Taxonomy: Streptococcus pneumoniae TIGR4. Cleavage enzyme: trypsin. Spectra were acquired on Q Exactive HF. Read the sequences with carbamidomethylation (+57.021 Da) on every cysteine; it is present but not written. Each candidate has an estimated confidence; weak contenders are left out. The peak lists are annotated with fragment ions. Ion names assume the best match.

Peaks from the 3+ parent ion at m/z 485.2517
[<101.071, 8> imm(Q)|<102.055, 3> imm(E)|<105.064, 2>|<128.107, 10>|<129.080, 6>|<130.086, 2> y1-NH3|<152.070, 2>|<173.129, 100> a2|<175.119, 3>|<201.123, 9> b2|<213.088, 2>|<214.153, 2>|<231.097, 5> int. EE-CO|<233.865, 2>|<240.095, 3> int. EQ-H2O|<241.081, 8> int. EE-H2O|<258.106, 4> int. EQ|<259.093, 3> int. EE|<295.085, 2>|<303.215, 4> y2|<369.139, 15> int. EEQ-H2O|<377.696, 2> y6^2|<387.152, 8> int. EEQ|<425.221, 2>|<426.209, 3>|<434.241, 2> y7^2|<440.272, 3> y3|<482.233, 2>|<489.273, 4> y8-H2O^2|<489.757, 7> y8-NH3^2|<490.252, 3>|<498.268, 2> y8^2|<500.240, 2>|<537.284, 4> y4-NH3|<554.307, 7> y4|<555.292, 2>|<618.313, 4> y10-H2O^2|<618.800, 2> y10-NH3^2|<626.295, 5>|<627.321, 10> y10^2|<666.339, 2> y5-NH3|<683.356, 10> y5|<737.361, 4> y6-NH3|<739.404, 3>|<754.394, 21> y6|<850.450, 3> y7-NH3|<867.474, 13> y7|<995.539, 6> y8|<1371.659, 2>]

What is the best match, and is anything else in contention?
SIEEQLAENHRK 0.99